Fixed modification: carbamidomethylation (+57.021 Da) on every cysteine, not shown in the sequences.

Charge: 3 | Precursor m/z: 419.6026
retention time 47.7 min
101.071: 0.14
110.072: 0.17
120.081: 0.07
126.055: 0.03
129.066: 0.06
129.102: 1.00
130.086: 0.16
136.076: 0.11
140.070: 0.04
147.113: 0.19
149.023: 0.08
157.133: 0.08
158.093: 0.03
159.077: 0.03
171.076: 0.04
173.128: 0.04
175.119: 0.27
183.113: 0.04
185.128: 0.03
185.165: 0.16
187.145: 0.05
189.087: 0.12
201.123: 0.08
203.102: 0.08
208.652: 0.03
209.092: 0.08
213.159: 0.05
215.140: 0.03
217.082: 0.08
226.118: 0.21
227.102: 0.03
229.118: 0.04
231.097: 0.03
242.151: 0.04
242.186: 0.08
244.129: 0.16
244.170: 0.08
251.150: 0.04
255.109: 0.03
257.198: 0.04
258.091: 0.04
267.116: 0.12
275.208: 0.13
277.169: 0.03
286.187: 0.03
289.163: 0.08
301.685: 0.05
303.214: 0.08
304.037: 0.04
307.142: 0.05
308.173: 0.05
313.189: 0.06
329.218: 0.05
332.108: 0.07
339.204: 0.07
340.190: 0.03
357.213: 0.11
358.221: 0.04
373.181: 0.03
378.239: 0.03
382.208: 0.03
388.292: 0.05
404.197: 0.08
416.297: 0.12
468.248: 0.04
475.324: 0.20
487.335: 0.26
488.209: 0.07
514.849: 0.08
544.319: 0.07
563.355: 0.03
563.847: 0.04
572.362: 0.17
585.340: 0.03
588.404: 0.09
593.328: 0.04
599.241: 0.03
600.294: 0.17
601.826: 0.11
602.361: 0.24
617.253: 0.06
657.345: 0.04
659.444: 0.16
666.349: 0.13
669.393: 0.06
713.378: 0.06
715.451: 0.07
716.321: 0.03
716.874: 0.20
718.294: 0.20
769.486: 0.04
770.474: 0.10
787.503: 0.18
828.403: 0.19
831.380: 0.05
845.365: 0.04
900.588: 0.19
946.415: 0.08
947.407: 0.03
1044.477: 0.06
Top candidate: IDKIQALSLKK (99%)
Mass error: -0.3 ppm | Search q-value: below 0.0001 | Source protein: Motility accessory factor (HCBAA847_0174, A0AAI8MLB9) | Species: Helicobacter cinaedi | Stretches of unproven order: none
Annotated peaks: imm(Q) at 101.071 | y1-H2O at 129.102 | y1-NH3 at 130.086 | y1 at 147.113 | a2 at 201.123 | b2 at 229.118 | y2-H2O at 257.198 | y2 at 275.208 | int. IQA at 313.189 | a3 at 329.218 | b3-H2O at 339.204 | b3-NH3 at 340.190 | b3 at 357.213 | y3 at 388.292 | y4 at 475.324 | y9²⁺ at 514.849 | y10-H2O²⁺ at 563.355 | y10-NH3²⁺ at 563.847 | y10²⁺ at 572.362 | y5 at 588.404 | y6 at 659.444 | b6 at 669.393 | y7-H2O at 769.486 | y7-NH3 at 770.474 | y7 at 787.503 | y8 at 900.588

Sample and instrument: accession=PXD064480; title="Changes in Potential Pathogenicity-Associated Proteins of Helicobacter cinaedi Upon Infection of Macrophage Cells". Sample source (organism): Helicobacter cinaedi CCUG 18818 = ATCC BAA-847. Experimental condition: strain: ATCC BAA-847. Protein cleavage by trypsin. MS/MS acquired on Q Exactive HF.